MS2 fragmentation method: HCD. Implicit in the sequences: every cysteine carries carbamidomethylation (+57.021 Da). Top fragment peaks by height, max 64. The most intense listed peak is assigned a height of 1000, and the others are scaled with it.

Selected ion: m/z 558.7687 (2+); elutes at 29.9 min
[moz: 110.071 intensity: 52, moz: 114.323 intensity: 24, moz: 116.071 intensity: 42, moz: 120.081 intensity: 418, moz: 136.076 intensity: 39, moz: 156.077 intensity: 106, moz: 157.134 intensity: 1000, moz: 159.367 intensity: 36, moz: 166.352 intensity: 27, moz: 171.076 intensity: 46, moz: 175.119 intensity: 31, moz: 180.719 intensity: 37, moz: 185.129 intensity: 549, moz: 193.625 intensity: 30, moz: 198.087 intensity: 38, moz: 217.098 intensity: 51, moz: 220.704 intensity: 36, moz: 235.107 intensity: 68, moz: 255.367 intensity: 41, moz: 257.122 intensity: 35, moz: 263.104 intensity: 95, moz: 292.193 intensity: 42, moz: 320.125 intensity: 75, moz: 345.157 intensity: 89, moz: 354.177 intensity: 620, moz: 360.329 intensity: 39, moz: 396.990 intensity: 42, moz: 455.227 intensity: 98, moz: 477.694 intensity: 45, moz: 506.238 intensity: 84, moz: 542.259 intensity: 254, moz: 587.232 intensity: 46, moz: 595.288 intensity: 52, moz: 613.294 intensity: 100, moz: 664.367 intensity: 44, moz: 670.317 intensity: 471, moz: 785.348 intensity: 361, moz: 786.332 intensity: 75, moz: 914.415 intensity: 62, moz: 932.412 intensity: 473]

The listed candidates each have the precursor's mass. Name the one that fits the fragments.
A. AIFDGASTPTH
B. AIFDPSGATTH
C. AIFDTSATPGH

Chosen: A (AIFDGASTPTH).

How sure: 99%
Peak annotations: 157.134 = a2, 354.177 = y3, 185.129 = b2, 932.412 = y9, 670.317 = y7, 120.081 = immonium F, 785.348 = y8, 542.259 = y5, 156.077 = y1, 613.294 = y6, 455.227 = y4, 263.104 = int FD, 320.125 = int FDG, 235.107 = int FD-CO, 914.415 = y9-H2O, 595.288 = y6-H2O, 110.071 = immonium H, 257.122 = y2